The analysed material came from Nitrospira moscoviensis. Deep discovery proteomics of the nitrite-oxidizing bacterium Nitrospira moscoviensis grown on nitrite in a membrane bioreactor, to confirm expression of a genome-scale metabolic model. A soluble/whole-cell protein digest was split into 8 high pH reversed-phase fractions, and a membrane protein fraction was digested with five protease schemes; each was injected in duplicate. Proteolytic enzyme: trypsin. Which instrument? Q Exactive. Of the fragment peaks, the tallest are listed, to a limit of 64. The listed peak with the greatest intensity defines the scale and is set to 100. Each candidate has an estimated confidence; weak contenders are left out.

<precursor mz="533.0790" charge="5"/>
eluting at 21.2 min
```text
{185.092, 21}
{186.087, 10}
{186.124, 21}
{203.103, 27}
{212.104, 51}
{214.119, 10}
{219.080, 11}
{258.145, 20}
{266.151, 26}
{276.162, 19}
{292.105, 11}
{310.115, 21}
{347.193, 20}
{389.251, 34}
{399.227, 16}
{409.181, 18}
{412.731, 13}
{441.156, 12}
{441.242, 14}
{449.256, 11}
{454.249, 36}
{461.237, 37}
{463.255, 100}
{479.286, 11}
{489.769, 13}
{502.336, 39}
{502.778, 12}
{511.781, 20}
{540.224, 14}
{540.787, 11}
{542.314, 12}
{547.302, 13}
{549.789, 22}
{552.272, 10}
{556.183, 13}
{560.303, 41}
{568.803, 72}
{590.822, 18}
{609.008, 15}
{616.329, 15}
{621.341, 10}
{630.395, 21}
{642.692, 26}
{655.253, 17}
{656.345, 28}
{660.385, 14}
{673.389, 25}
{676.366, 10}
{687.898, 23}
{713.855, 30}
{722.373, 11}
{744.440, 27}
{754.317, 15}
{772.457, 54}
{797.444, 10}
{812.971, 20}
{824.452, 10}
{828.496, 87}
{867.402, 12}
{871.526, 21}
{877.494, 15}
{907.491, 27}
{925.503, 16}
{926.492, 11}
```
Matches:
1) GKHRPTFTPNVDMGDHVVIVNAEK (99%)
Formula: C116H185N35O35S
Monoisotopic mass: 2660.3493 Da
Error: +3.5 ppm
Intensity explained: 52%
Backbone bonds with an ion: 15 of 23
Taxon: Nitrospira moscoviensis
Order taken from the database: G1-K2, H3-R4, P5-F7, G14-H16, A22-K24
Matched peaks: b(8)++ 463.255 | b(10)++ 568.803 | y(7) 772.457 | internal PN 212.104 | y(5) 560.303 | y(4) 461.237 | b(8)-H2O++ 454.249 | y(13)++ 713.855 | y(12)++ 656.345 | b(8)-H2O 907.491 | y(6) 673.389 | y(8) 871.526 | b(2) 186.124 | internal GDH 310.115 | y(2)-H2O 258.145 | y(3) 347.193 | b(9)++ 511.781 | y(11)++ 590.822 | internal GDHV 409.181 | b(8) 925.503 | b(7)++ 412.731 | internal MGDH 441.156 | b(9)-H2O++ 502.778 | b(4) 479.286 | b(7) 824.452 | internal NV 214.119 | internal NA 186.087
Probably co-isolated: TTTAEHLFRKDPTQLLTR (4+, m/z 532.80): b(2) 203.103 | y(3) 389.251 | y(4) 502.336 | y(5) 630.395 | y(7) 828.496